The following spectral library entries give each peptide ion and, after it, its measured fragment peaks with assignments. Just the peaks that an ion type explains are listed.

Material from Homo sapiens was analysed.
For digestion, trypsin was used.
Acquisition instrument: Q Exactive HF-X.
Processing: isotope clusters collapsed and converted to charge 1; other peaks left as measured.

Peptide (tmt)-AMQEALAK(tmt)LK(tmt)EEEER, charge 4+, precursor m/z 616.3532
101.071 49 immonium Q
102.055 44 immonium E
112.087 32 immonium R-NH3
158.093 36 y1-NH3
175.119 231 y1
230.171 470 whole tag
273.213 31 a1
301.208 66 b1
304.162 173 y2
432.249 62 b2
560.308 55 b3
689.352 92 b4
760.387 58 b5
1301.772 31 b8
1518.892 40 y8
1589.930 40 y9
1703.017 40 y10
1774.051 76 y11
2030.196 53 b12
2131.248 46 a13
2159.242 101 b13
2162.191 50 y14
2462.394 999 parent
Confidence: high, 99%

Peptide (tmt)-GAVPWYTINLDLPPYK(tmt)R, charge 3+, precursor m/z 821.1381
136.076 373 immonium Y
159.092 136 immonium W
175.120 201 y1
230.171 999 whole tag
330.235 85 a2
358.230 325 b2
429.304 144 a3
445.275 113 y5^2
457.299 526 b3
554.352 58 b4
712.437 58 a5
740.432 249 b5
792.494 63 y4
872.522 111 y5-NH3
889.549 213 y5
903.497 69 b6
1002.633 400 y6
1004.542 91 b7
1117.660 60 y7
Confidence: high, 99%

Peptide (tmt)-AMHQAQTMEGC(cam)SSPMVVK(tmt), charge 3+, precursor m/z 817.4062
101.071 130 immonium Q
104.053 65 immonium M
110.071 57 immonium H
133.043 73 immonium C(cam)
157.098 41 int. SP-CO
185.093 40 int. SP
201.106 105 int. PM-CO
205.101 41 int. TM-CO
229.101 176 int. PM
230.171 346 whole tag
233.096 53 int. TM
261.091 53 int. ME
301.208 110 b1
328.170 109 int. PMV
376.277 783 y1
404.254 39 a2
432.249 296 b2
475.345 865 y2
541.313 170 a3
569.308 599 b3
574.414 606 y3
669.372 161 a4
697.367 999 b4
705.455 166 y4
768.404 696 b5
802.508 618 y5
868.468 158 a6
889.541 117 y6
896.463 631 b6
969.522 36 a7
976.574 48 y7
977.576 59 y7 M+1
979.501 811 b7-H2O
997.510 653 b7
1100.556 47 a8
1110.537 84 b8-H2O
1128.551 132 b8
1193.625 76 y9
1240.572 42 b9-NH3
1257.595 180 b9
1297.595 44 b10-NH3
1314.615 157 b10
Confidence: high, 99%

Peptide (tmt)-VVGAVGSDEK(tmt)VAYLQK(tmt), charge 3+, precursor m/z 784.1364
136.076 35 immonium Y
228.135 29 int. VGA
230.171 954 whole tag
301.245 252 a1
329.240 434 b1
376.277 185 y1
400.313 39 a2
428.308 173 b2
485.330 111 b3
487.309 40 y2-NH3
504.336 137 y2
528.372 42 a4
556.367 166 b4
617.420 124 y3
712.456 25 b6
780.484 115 y4
851.522 163 y5
914.517 123 b8
950.591 69 y6
1043.560 36 b9
1372.824 46 a10
1400.820 158 b10
1436.893 214 y8
1471.893 53 a11
1499.890 105 b11
1570.925 121 b12
1695.974 68 y11
1733.991 90 b13
1795.043 56 y12
1847.075 45 b14
1866.082 42 y13
1923.103 130 y14
2350.405 999 parent
Confidence: high, 99%

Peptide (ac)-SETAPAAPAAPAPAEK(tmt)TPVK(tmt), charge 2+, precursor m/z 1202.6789
102.055 27 a1
141.103 99 int. AP-CO
169.098 368 int. AP
230.171 204 whole tag
240.135 631 int. APA
241.083 146 b2-H2O
259.093 71 b2
266.151 32 int. PAP
311.173 128 int. APAA
332.146 60 a3
337.188 114 int. PAAP
342.131 999 b3-H2O
360.141 294 b3
376.277 193 y1
408.225 212 int. PAAPA
413.168 858 b4-H2O
431.178 291 b4
479.263 125 int. PAAPAA
528.232 67 b5
572.399 318 y3
581.259 23 b6-H2O
599.269 25 b6
655.400 31 int. PAEK(tmt)
673.447 118 y4
756.447 48 int. PAEK(tmt)T
823.490 70 int. PAPAEK(tmt)
1030.706 131 y5
1159.749 59 y6
1230.785 23 y7
1327.839 598 y8
1398.876 72 y9
1495.929 681 y10
1566.966 191 y11
1638.004 43 y12
1735.057 414 y13
1806.094 56 y14
1974.185 57 y16
Confidence: high, 99%

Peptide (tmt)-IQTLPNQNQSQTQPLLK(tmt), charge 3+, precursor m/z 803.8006
101.071 104 immonium Q
183.150 104 int. LP-CO
211.145 70 int. LP
212.103 169 int. PN
216.098 83 int. QS
230.114 69 int. QT
230.171 576 whole tag
243.109 101 int. NQ
315.260 66 a1
340.162 155 int. PNQ
343.255 150 b1
376.277 638 y1
454.206 65 int. PNQN
471.315 220 b2
489.361 369 y2
544.367 68 a3
554.351 90 b3-H2O
572.362 509 b3
582.265 45 int. PNQNQ
602.445 126 y3
657.451 135 a4
667.436 146 b4-H2O
685.446 813 b4
699.498 999 y4
810.531 89 y5-NH3
827.558 40 y5
896.543 116 b6
928.605 84 y6
1024.601 145 b7
1121.621 41 b8-NH3
1138.643 76 b8
1266.702 77 b9
1336.710 49 b10-NH3
Confidence: high, 99%